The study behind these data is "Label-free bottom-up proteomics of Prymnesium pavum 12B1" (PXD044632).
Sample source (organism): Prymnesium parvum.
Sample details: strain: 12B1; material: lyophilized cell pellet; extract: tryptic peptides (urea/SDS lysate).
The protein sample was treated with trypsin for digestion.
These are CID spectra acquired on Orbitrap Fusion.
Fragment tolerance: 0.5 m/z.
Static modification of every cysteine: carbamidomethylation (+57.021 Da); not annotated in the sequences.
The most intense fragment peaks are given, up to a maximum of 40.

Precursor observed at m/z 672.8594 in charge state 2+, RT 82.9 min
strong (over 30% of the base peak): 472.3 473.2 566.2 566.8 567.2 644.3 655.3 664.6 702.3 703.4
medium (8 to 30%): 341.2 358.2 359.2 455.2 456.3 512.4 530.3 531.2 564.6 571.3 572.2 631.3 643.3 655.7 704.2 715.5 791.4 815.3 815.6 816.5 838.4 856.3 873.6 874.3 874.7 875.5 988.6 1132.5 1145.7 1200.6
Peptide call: LSTDLLMVNPNK
Estimated probability: 90%
Formula: C58H101N15O19S
Calculated monoisotopic mass: 1343.7119 Da
Precursor mass error: -5.7 ppm
Share of listed intensity explained: 33%
Bonds covered: 5 of 11
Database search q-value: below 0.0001
From protein: Phytanoyl-CoA dioxygenase (AB1Y20_022965, A0AB34JEU7)
Measured neutral mass: 1343.704 Da
Stretches of unproven order: L1-L5, P10-K12
Peaks accounted for: y3 358.2, y4 472.3, y5 571.3, y6 702.3, b5 530.3, b6 643.3, b8 873.6, y3-NH3 341.2, y4-NH3 455.2, b5-H2O 512.4, y3 iso1 359.2, b5 iso1 531.2, y5 iso1 572.2